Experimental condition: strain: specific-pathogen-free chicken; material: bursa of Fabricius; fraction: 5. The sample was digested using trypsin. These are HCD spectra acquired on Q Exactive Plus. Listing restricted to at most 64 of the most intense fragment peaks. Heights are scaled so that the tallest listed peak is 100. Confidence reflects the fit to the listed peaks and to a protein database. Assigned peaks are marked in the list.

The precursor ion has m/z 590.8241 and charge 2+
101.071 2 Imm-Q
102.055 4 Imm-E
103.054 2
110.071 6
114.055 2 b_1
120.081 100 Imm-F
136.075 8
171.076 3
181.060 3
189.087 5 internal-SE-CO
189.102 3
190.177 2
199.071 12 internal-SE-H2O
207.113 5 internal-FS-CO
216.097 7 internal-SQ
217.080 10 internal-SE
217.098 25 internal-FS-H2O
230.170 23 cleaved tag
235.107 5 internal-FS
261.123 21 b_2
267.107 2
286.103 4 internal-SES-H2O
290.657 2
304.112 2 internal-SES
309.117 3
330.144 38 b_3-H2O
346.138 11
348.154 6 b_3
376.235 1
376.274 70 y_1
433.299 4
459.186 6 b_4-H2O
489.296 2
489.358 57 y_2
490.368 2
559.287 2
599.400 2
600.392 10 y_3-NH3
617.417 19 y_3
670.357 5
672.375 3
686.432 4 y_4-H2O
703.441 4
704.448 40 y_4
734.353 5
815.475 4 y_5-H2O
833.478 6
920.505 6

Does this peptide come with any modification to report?
Yes (acetylation on the N-terminus and a TMT 6/10/11-plex tag on K8).

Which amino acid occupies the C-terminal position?
K (lysine).

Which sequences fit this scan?
[+42.0106]-AFSESQLK[+229.1629] (99%)